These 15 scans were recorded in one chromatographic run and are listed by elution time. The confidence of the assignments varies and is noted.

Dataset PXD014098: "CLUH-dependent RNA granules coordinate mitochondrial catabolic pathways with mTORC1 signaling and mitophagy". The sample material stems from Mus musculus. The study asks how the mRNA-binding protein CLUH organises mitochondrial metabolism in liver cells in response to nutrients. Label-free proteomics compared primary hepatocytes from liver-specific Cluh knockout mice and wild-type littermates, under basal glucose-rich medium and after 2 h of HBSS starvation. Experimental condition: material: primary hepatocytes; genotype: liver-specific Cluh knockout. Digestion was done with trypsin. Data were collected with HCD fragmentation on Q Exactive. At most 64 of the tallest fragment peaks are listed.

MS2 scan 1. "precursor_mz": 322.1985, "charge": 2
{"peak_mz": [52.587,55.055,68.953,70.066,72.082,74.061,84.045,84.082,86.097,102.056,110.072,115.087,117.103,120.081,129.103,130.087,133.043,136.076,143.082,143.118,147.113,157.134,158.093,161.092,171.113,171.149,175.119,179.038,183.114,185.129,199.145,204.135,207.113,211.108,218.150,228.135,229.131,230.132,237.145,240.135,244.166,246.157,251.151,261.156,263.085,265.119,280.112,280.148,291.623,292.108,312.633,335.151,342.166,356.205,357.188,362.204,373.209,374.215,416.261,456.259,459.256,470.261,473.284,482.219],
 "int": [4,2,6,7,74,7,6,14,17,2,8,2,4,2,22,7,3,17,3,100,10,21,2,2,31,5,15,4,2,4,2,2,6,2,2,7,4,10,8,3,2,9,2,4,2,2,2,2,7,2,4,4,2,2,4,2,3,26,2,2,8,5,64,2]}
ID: no reliable match

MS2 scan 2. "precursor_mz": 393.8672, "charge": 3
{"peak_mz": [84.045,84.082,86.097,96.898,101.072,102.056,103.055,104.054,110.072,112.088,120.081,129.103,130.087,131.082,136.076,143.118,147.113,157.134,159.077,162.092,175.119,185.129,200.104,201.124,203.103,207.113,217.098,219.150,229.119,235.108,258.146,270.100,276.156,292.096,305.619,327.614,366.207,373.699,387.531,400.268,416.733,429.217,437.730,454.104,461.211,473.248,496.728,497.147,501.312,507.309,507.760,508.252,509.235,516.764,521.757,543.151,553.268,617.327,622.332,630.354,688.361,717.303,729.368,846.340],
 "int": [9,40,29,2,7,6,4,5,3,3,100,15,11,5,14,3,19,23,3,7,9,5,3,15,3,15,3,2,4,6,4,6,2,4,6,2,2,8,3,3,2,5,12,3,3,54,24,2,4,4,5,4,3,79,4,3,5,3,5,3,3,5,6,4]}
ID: FSAQSQARER
Match confidence: 90%
Fragment annotation: Imm-E-H2O at 84.045, Imm-Q at 101.072, Imm-E at 102.056, Imm-R-NH3 at 112.088, Imm-F at 120.081, int(SA-CO) at 131.082, int(SA) at 159.077, y1 at 175.119, int(AQ) at 200.104, a2 at 207.113, b2-H2O at 217.098, b2 at 235.108, y6++ at 373.699, y7-NH3++ at 429.217, y7++ at 437.730, y8++ at 473.248, y9-H2O++ at 507.760, y9-NH3++ at 508.252, y9++ at 516.764, y6-NH3 at 729.368

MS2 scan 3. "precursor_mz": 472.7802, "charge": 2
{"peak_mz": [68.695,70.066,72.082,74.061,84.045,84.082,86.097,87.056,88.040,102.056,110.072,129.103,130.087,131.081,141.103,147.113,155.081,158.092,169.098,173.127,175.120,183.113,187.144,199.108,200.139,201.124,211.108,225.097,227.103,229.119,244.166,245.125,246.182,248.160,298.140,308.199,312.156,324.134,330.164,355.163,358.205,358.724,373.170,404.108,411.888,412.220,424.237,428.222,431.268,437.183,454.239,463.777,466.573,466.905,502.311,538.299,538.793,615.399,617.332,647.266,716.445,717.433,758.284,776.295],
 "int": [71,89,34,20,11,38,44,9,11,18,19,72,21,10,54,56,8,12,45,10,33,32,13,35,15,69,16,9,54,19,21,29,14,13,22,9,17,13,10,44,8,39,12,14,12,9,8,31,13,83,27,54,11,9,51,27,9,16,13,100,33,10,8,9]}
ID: EVTLAQRK
Match confidence: 80%
Fragment annotation: Imm-V at 72.082, Imm-T at 74.061, Imm-E-H2O at 84.045, Imm-K-NH3 at 84.082, Imm-L/I at 86.097, a1 at 102.056, y1-H2O at 129.103, y1-NH3 at 130.087, y1 at 147.113, a2 at 201.124, b2-H2O at 211.108, b2 at 229.119, y5++ at 308.199, b3-H2O at 312.156, b3 at 330.164, y6++ at 358.724, y3 at 431.268, precursor-H2O++ at 463.777, y4 at 502.311, y5 at 615.399, y6 at 716.445

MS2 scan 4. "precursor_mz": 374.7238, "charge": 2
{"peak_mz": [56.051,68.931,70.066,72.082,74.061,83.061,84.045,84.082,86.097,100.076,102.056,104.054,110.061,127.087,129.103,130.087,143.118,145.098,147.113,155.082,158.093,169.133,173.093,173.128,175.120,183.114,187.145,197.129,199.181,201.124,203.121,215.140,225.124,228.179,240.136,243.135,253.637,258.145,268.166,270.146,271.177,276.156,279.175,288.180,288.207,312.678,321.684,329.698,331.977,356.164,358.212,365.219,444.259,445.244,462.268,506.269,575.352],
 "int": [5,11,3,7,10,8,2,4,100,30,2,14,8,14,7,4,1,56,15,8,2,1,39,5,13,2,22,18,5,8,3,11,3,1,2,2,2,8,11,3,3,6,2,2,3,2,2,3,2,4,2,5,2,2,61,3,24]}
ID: unassigned

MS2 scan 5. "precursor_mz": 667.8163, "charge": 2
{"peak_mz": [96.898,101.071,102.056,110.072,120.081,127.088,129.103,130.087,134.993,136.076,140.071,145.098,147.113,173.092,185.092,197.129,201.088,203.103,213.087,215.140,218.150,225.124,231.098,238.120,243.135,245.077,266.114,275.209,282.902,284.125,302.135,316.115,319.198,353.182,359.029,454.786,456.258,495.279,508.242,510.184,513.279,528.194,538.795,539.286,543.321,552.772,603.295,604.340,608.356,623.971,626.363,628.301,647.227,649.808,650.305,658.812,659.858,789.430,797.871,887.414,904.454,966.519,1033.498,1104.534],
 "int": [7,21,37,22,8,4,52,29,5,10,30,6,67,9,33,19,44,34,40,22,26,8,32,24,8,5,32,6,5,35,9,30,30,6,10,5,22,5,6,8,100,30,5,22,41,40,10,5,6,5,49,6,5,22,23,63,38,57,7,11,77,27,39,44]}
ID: no reliable match

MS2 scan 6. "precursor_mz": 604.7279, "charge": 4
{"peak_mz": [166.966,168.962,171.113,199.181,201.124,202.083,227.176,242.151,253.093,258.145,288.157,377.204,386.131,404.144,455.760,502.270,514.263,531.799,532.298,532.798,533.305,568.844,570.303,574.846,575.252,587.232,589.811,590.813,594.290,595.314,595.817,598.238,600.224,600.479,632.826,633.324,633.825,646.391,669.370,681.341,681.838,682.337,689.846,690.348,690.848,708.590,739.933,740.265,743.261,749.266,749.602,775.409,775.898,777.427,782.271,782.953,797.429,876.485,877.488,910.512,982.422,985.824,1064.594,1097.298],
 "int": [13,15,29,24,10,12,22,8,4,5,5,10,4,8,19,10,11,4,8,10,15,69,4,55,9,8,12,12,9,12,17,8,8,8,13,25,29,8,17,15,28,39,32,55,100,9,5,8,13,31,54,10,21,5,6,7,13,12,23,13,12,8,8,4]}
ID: no reliable match

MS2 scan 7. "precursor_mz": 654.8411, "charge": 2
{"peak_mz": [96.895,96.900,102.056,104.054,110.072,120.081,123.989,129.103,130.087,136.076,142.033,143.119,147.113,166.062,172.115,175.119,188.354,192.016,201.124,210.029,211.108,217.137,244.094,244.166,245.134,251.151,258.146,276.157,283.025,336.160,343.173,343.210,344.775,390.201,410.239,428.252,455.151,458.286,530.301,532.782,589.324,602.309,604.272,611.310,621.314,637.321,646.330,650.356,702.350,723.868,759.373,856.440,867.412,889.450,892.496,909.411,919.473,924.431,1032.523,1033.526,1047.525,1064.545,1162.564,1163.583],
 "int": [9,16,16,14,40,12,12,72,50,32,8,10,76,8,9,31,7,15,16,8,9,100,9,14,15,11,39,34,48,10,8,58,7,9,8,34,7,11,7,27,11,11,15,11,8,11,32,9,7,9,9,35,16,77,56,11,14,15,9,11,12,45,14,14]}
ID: MINSRFGLNEK
Match confidence: 90%
Fragment annotation: Imm-E at 102.056, Imm-M at 104.054, Imm-F at 120.081, y1-H2O at 129.103, y1-NH3 at 130.087, y1 at 147.113, a2 at 217.137, b2 at 245.134, y2-H2O at 258.146, y2 at 276.157, y3 at 390.201, y9++ at 532.782, y10++ at 589.324, b5 at 602.309, precursor-NH3++ at 646.330, b8 at 919.473, b9 at 1033.526, y9-NH3 at 1047.525, y9 at 1064.545, b10 at 1162.564

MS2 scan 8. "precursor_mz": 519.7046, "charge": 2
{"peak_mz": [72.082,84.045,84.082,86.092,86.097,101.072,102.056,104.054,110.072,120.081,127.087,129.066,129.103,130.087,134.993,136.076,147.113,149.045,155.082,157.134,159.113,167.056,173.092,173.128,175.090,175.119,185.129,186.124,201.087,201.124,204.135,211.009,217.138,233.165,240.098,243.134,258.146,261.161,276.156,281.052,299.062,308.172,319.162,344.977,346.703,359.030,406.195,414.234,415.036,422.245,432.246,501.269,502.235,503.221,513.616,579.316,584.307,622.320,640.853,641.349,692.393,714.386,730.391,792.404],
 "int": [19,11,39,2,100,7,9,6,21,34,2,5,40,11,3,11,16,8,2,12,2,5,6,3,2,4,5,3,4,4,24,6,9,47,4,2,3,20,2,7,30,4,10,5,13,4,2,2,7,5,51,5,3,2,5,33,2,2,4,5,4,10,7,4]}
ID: no peptide assigned

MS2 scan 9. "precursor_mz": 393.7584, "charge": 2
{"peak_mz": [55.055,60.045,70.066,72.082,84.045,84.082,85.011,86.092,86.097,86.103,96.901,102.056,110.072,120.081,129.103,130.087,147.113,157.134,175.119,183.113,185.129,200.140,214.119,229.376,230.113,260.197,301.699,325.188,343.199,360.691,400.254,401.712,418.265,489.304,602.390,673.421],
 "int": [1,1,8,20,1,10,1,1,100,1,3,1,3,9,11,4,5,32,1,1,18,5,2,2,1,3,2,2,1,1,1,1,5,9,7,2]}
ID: LALQTLK
Match confidence: 75%
Fragment annotation: Imm-Q-NH3 at 84.045, Imm-K-NH3 at 84.082, Imm-L/I at 86.097, y1-H2O at 129.103, y1-NH3 at 130.087, y1 at 147.113, a2 at 157.134, b2 at 185.129, int(QT) at 230.113, y2 at 260.197, y5++ at 301.699, int(LQT-H2O) at 325.188, int(LQT) at 343.199, y4 at 489.304, y5 at 602.390, y6 at 673.421

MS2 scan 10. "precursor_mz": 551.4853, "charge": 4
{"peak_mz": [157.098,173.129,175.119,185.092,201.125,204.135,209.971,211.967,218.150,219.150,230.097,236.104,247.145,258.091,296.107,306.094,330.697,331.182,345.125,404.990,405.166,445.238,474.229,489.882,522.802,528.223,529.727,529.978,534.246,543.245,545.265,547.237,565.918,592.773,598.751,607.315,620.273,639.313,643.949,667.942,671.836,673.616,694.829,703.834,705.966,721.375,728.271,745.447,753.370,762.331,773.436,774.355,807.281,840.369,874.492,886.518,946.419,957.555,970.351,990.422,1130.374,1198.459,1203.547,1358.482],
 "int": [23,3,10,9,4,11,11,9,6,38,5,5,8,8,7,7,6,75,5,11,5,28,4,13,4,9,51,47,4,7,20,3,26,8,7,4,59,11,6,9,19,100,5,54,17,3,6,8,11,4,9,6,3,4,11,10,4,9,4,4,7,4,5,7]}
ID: no reliable match

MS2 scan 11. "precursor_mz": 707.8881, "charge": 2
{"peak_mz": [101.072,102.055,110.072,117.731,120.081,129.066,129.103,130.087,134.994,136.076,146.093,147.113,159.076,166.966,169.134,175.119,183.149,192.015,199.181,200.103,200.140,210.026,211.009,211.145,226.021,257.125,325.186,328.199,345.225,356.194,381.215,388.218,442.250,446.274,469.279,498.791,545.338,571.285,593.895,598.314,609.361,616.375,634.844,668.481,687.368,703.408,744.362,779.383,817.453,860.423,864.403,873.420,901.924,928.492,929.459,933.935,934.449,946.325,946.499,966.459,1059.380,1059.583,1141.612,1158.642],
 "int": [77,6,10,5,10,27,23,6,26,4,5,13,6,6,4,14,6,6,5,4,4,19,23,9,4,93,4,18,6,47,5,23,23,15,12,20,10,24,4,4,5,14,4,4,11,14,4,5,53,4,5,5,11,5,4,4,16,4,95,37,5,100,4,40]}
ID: no reliable match

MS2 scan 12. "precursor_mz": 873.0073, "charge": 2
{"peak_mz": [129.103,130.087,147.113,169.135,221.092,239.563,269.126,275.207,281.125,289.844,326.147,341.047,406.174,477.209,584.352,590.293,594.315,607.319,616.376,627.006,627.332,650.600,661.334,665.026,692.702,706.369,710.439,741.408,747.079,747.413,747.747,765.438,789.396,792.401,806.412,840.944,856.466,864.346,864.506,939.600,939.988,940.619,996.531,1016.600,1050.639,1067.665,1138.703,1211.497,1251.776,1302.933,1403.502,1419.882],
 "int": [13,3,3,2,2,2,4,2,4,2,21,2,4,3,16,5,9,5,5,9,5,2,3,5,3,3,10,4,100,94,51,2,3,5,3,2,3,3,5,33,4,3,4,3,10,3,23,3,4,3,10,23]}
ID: no confident match

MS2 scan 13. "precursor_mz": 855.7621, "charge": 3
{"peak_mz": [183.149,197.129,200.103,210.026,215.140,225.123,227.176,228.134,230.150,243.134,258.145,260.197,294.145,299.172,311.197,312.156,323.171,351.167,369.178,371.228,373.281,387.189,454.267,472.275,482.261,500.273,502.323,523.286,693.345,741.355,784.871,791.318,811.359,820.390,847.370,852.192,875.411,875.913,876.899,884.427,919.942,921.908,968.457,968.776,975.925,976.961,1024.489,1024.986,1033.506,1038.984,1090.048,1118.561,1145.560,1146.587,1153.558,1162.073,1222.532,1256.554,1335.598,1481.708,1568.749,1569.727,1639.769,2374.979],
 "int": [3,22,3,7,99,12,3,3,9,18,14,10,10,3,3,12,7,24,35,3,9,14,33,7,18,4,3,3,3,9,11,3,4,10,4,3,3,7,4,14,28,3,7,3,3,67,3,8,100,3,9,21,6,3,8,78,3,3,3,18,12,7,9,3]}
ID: not identified

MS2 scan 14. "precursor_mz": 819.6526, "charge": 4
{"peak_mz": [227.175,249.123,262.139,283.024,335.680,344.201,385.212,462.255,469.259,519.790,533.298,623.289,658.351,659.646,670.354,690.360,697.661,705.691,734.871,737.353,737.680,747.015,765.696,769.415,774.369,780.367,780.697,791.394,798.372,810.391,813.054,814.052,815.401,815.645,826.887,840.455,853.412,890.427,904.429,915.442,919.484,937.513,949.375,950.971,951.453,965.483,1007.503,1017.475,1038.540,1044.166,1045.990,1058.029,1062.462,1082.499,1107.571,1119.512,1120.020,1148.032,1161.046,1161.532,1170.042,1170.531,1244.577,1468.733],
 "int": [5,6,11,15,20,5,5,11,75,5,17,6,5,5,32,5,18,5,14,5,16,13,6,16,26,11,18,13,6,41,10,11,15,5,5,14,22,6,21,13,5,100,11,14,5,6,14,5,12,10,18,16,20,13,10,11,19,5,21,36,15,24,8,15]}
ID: no reliable match

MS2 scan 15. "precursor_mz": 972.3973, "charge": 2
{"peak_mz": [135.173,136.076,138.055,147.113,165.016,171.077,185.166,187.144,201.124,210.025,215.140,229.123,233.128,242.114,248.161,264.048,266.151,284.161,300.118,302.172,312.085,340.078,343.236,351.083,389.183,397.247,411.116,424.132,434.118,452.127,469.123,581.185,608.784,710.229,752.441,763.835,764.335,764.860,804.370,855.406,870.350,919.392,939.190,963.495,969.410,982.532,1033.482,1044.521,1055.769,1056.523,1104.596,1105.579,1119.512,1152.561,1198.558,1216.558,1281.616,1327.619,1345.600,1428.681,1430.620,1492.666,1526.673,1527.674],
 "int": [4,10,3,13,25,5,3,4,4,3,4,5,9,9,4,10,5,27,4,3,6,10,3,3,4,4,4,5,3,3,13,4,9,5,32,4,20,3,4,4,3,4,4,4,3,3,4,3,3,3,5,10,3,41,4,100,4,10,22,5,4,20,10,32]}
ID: no peptide assigned